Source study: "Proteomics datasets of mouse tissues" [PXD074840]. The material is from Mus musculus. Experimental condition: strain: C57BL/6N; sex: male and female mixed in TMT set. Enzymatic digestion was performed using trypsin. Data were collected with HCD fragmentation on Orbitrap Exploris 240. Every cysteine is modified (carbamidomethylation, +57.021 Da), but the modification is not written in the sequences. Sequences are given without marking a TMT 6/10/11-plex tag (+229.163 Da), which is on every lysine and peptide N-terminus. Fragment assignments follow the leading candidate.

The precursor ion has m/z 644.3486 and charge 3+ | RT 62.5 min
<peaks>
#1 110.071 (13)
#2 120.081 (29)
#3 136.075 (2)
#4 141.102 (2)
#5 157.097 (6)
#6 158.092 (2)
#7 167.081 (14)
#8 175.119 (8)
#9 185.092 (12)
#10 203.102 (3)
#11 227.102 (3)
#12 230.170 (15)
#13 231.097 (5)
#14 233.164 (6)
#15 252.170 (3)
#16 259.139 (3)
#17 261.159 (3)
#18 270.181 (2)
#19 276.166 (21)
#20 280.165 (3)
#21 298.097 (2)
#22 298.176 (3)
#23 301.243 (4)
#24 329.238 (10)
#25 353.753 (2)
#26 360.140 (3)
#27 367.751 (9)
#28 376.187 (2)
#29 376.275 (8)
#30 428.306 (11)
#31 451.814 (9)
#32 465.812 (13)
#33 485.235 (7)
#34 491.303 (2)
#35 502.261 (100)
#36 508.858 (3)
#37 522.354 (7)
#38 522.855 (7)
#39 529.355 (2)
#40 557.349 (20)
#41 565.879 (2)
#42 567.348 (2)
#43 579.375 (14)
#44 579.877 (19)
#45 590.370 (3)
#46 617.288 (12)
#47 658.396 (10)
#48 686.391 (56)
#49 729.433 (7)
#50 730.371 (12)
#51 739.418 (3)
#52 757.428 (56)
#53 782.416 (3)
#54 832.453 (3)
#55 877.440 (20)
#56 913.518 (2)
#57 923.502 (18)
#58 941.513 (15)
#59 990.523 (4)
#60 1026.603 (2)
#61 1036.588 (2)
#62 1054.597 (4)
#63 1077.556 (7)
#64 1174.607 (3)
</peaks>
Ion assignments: immonium F at 120.081, int. PS-CO at 157.097, y(1)-NH3 at 158.092, int. PS-H2O at 167.081, y(1) at 175.119, int. PS at 185.092, int. ET-CO at 203.102, int. PE at 227.102, tag ion at 230.170, int. ET at 231.097, int. IF-CO at 233.164, y(2)-NH3 at 259.139, int. IF at 261.159, y(2) at 276.166, int. PSI-H2O at 280.165, int. PSI at 298.176, a(1) at 301.243, b(1) at 329.238, int. FLD at 376.187, b(2) at 428.306, y(4)-NH3 at 485.235, y(4) at 502.261, a(3) at 529.355, b(3) at 557.349, y(5) at 617.288, a(4) at 658.396, b(4) at 686.391, a(5) at 729.433, y(6) at 730.371, b(5)-H2O at 739.418, b(5) at 757.428, y(7) at 877.440, a(7) at 913.518, b(7)-H2O at 923.502, b(7) at 941.513, y(8) at 990.523, a(8) at 1026.603, b(8)-H2O at 1036.588, b(8) at 1054.597, y(9) at 1077.556, y(10) at 1174.607
Top hit: VVEEAPSIFLDPETR 0.99
Formula: C84[13C]4H140N19[15N]O28 | Mass error: -0.6 ppm | Share of listed intensity explained: 80% | Taxon: Mus musculus | Measured neutral mass: 1930.024 Da | Order not fixed by the main ion series: P12-E13